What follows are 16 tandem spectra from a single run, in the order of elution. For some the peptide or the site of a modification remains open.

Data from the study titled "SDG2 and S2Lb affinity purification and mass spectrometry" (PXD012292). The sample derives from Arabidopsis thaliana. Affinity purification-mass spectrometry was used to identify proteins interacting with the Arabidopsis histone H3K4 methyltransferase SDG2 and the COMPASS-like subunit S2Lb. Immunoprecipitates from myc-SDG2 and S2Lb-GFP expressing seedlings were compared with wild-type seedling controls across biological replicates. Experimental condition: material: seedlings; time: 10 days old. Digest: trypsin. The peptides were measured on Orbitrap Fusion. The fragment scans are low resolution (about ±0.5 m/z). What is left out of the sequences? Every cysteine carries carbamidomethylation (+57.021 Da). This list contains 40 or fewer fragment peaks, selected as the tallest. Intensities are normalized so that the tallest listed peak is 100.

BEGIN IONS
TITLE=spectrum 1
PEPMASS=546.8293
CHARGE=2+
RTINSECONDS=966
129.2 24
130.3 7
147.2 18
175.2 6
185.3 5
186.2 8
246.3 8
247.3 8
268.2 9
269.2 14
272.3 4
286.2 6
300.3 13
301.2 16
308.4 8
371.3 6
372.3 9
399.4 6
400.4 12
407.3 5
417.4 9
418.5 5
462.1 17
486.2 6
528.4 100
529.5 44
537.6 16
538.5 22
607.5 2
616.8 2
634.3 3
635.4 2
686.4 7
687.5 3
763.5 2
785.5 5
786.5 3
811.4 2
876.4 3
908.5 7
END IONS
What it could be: {"GIHVVTPNKK": "98%"}
Peak annotations: y1+ at 147.2, y4+ at 486.2, y7+ at 785.5, y8++ at 462.1, b3+ at 308.4, b4+ at 407.3, b6+ at 607.5, y1-H2O+ at 129.2, y3-H2O+ at 371.3, y3-NH3+ at 372.3, prec-H2O++ at 537.6, y7+ isotope at 786.5

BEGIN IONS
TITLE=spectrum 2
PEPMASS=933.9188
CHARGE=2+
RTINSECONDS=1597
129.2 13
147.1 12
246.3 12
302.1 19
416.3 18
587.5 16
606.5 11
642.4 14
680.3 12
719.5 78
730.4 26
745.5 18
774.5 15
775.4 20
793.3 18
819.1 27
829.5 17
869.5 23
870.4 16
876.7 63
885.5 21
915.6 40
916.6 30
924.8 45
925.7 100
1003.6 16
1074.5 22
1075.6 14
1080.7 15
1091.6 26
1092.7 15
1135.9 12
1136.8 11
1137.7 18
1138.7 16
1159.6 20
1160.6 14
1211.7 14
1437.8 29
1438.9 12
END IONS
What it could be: {"DGEQPEHANCSPEGLVK": "99%"}
Peak annotations: y1+ at 147.1, y2+ at 246.3, y4+ at 416.3, y6+ at 642.4, y9+ at 1003.6, y10+ at 1074.5, y11+ at 1211.7, y11++ at 606.5, y13+ at 1437.8, y13++ at 719.5, y16++ at 876.7, b3+ at 302.1, b7+ at 793.3, y1-H2O+ at 129.2, y14-H2O++ at 774.5, b7-H2O+ at 775.4, prec-H2O++ at 924.8, y10+ isotope at 1075.6, y13+ isotope at 1438.9

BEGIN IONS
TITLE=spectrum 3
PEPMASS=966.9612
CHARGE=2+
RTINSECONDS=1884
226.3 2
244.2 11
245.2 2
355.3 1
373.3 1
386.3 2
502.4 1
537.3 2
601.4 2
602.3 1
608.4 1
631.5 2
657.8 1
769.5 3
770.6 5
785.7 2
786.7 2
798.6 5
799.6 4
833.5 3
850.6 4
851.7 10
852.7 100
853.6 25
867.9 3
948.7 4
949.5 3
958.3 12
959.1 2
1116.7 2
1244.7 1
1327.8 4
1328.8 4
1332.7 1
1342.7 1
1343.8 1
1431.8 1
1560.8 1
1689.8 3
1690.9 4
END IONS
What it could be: not identified

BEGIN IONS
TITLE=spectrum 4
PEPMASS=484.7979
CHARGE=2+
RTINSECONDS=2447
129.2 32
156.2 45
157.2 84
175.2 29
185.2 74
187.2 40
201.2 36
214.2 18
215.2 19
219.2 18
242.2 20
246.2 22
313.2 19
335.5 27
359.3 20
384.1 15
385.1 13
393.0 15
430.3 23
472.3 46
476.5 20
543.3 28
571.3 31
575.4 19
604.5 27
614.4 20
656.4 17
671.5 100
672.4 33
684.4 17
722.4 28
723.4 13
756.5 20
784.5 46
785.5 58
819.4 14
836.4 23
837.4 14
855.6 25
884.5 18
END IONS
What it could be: {"IAIGAAISPR": "99%"}
Peak annotations: y1+ at 175.2, y3+ at 359.3, y4+ at 472.3, y5+ at 543.3, y6+ at 614.4, y7+ at 671.5, y8+ at 784.5, y8++ at 393.0, y9+ at 855.6, b2+ at 185.2, a2+ or y1-H2O+ at 157.2, y7+ isotope at 672.4

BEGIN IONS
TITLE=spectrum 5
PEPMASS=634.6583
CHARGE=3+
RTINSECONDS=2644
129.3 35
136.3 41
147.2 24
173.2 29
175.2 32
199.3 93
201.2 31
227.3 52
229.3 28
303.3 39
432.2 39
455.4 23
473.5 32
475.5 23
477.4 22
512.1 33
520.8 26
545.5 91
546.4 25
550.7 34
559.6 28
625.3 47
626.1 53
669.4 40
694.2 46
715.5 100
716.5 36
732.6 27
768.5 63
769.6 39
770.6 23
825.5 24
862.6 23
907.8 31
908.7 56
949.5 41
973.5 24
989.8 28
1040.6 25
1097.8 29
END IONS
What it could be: {"M[Oxidation]GHITLVGQSM[Oxidation]GILEQR": "99%"}
Peak annotations: y1+ at 175.2, y2+ at 303.3, y3+ at 432.2, y4+ at 545.5, y6+ at 715.5, y7+ at 862.6, y8+ at 949.5, y8++ at 475.5, b4+ at 455.4, b6+ at 669.4, b7+ at 768.5, b8+ at 825.5, b9++ at 477.4, b10+ at 1040.6, b10++ at 520.8, y4+ isotope at 546.4, y6+ isotope at 716.5, b7+ isotope at 769.6

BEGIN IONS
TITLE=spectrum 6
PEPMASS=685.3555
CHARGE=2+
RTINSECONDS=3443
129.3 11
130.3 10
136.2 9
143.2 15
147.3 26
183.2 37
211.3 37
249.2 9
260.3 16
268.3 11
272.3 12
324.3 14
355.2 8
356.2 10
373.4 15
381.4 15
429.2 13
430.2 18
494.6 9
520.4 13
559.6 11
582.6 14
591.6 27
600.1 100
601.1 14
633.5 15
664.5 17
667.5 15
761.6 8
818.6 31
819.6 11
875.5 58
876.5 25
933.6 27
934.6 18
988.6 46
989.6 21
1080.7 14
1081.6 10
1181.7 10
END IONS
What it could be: {"STTM[Oxidation]DGQLFLIK": "99%"}
Peak annotations: y1+ at 147.3, y2+ at 260.3, y3+ at 373.4, y4+ at 520.4, y5+ at 633.5, y6+ at 761.6, y6++ at 381.4, y7+ at 818.6, y8+ at 933.6, y9+ at 1080.7, y10+ at 1181.7, y10++ at 591.6, y3-H2O+ at 355.2, b3-H2O+ at 272.3, y7+ isotope at 819.6, y8+ isotope at 934.6, y9+ isotope at 1081.6

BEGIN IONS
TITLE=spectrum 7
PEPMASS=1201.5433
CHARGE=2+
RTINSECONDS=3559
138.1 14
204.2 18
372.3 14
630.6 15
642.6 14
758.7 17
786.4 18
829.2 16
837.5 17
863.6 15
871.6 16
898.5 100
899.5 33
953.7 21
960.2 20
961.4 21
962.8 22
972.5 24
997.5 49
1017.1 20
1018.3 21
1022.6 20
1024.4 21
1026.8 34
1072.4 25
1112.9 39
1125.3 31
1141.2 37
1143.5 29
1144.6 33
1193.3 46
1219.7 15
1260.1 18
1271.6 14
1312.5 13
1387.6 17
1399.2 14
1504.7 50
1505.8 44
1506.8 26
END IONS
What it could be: {"RDASEENPEDFVDPETPLGER": "60%"}
Peak annotations: y8+ at 898.5, y11++ at 630.6, b10+ at 1143.5, b13+ at 1504.7, a8+ at 871.6, b13+ isotope at 1505.8

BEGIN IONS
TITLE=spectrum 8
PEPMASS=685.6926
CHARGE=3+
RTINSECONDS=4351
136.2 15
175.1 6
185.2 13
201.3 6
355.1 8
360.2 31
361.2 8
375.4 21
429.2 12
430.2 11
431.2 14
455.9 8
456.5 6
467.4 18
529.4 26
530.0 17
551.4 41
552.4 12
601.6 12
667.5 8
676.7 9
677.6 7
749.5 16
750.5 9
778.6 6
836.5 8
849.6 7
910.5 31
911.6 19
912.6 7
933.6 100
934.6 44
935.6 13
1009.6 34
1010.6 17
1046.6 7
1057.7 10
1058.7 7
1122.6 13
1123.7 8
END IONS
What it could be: {"HATIQPFDVLPSPTFSAAR": "90%"}
Peak annotations: y1+ at 175.1, y7+ at 749.5, y7++ at 375.4, y8+ at 836.5, y9+ at 933.6, y9++ at 467.4, y10+ at 1046.6, b8+ at 910.5, b8++ at 455.9, b9+ at 1009.6, b10+ at 1122.6, b7-NH3+ at 778.6, b11-H2O++ at 601.6, y5+ or b5+ at 551.4, y7+ isotope at 750.5, b8+ isotope at 911.6, y9+ isotope at 934.6, b9+ isotope at 1010.6, b10+ isotope at 1123.7

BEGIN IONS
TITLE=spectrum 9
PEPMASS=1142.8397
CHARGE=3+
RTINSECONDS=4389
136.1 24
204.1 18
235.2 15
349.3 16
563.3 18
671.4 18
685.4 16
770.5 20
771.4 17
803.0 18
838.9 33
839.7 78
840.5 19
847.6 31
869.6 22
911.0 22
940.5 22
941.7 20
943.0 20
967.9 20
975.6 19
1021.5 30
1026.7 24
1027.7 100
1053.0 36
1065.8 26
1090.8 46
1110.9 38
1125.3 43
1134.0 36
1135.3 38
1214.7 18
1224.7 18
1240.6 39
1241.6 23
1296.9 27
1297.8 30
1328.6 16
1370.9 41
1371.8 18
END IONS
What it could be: {"YANPEIM[Oxidation]IMENGYGEELGASDSVAVGTADHNR": "45%", "YANPEIMIM[Oxidation]ENGYGEELGASDSVAVGTADHNR": "45%"}
Localization is not certain.
Peak annotations (best match): y7+ at 770.5, y8+ at 869.6, y9+ at 940.5, y13+ at 1328.6, y19++ at 943.0, y21++ at 1053.0, y25++ at 1296.9, b2+ at 235.2, b3+ at 349.3, y12-NH3+ at 1224.7, b6-NH3+ at 671.4, immonium Y at 136.1

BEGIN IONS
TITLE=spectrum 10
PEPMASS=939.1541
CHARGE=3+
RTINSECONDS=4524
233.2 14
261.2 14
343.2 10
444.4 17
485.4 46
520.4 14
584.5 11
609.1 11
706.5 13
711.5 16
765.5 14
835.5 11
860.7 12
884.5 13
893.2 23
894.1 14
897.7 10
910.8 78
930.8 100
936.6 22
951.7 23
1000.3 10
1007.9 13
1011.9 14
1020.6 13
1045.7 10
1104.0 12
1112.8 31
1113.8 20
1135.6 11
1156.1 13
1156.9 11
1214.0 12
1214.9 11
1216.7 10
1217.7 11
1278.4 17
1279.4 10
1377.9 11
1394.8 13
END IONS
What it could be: {"IFEDSPLLPKPLSSNQLTESVSNGSR": "90%"}
Peak annotations: y5+ at 520.4, y7+ at 706.5, y8+ at 835.5, y9+ at 936.6, y19++ at 1007.9, y21++ at 1112.8, y22++ at 1156.1, y23++ at 1214.0, b2+ at 261.2, b8-H2O+ at 897.7, a2+ at 233.2

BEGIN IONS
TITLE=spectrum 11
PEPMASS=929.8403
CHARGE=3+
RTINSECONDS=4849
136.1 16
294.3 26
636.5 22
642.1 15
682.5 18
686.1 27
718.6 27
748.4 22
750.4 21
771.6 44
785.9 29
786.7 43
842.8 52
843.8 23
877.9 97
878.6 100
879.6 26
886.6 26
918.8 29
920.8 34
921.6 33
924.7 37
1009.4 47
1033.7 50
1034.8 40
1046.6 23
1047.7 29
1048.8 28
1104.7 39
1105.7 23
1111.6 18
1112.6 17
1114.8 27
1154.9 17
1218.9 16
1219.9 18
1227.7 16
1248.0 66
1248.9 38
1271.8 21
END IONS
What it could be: {"GVHGEQLSRPPLVEAIAFDPLLAETK": "90%"}
Peak annotations: y7+ at 771.6, y8+ at 886.6, y9+ at 1033.7, y10+ at 1104.7, y21++ at 1154.9, y23++ at 1248.0, b3+ at 294.3, b12+ at 1271.8, b12++ at 636.5, b13++ at 686.1, b15++ at 785.9, b16++ at 842.8, b19++ at 1009.4, b17++ or y24+++ at 877.9, y9+ isotope at 1034.8, y10+ isotope at 1105.7

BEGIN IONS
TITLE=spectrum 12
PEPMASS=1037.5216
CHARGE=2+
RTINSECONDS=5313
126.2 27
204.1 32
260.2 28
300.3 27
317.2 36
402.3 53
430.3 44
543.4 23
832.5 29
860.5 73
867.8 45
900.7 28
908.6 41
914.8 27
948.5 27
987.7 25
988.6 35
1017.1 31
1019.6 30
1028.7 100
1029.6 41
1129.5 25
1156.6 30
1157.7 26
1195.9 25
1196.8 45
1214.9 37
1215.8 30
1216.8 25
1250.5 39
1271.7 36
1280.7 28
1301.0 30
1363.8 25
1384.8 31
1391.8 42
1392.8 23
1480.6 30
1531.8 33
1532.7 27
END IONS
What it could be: {"MANIIFLDQPVGSGFSYSK": "90%"}
Peak annotations: y8+ at 832.5, y11+ at 1156.6, y12+ at 1271.7, y13+ at 1384.8, y14+ at 1531.8, b3+ at 317.2, b4+ at 430.3, b5+ at 543.4, b3-NH3+ at 300.3, b8-H2O+ at 900.7, a4+ at 402.3, y11+ isotope at 1157.7, y14+ isotope at 1532.7

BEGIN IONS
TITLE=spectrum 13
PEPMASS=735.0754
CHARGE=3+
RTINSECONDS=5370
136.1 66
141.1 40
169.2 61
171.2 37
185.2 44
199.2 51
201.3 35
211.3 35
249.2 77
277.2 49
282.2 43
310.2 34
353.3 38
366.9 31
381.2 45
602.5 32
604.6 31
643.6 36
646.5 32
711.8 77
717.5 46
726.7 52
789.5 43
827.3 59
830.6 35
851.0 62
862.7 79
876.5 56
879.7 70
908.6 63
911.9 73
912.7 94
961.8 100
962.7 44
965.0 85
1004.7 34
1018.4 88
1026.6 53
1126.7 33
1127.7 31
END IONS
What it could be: {"APLVVAAIQTLGNM[Oxidation]GESLFKK": "90%"}
Peak annotations: y10+ at 1126.7, y15++ at 827.3, y16++ at 862.7, y17++ at 911.9, y18++ at 961.8, y19++ at 1018.4, y20+++ at 711.8, b2+ at 169.2, b3+ at 282.2, b4+ at 381.2, b19++ at 965.0, a2+ at 141.1

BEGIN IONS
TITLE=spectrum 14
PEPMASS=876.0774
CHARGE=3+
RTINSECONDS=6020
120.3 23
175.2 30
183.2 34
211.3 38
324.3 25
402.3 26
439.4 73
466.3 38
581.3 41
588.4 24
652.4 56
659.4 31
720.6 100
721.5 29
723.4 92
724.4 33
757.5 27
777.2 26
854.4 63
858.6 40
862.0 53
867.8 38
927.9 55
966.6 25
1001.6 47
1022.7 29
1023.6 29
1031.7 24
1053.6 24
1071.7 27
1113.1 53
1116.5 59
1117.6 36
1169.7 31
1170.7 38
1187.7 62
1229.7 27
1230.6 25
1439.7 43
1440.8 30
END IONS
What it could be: {"GAESTDATLNAGVPLIDFMAADSGM[Oxidation]R": "90%"}
Peak annotations: y1+ at 175.2, y4+ at 466.3, y5+ at 581.3, y6+ at 652.4, y7+ at 723.4, y8+ at 854.4, y9+ at 1001.6, y10+ at 1116.5, y11+ at 1229.7, y13+ at 1439.7, y13++ at 720.6, b11+ at 1031.7, b13+ at 1187.7, b13-H2O+ at 1169.7, immonium F at 120.3, y7+ isotope at 724.4, y10+ isotope at 1117.6, y11+ isotope at 1230.6, y13+ isotope at 1440.8

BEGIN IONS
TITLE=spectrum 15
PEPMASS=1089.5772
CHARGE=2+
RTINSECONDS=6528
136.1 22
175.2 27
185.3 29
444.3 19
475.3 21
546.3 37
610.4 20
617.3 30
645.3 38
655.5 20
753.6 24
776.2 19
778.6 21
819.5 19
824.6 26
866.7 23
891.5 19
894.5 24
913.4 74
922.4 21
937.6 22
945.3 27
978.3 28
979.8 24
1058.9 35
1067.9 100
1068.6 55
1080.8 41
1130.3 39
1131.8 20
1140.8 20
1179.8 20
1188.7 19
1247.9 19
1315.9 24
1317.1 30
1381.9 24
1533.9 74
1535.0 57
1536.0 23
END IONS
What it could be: {"APVYDVPSAVEILLTGSYQR": "90%"}
Peak annotations: y1+ at 175.2, y5+ at 610.4, y7+ at 824.6, y8+ at 937.6, y10+ at 1179.8, y14+ at 1533.9, b5+ at 546.3, b6+ at 645.3, a6+ at 617.3, prec-H2O++ at 1080.8, immonium Y at 136.1, y14+ isotope at 1535.0

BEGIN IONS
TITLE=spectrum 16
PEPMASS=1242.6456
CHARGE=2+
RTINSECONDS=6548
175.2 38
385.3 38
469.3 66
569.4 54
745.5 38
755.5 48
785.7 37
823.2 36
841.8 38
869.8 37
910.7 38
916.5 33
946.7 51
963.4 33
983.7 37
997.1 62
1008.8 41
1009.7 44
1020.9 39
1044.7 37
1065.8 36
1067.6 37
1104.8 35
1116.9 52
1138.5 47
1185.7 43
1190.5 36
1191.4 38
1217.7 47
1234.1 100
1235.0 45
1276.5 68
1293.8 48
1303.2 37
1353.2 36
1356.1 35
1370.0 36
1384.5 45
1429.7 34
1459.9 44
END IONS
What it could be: {"NPQEPSCLVELTGYDLIGLPLR": "90%"}
Peak annotations: y1+ at 175.2, y3+ at 385.3, y10+ at 1116.9, y11+ at 1217.7, y13+ at 1459.9, y16++ at 916.5, y18++ at 1008.8, y21++ at 1185.7, b4+ at 469.3, prec-H2O++ at 1234.1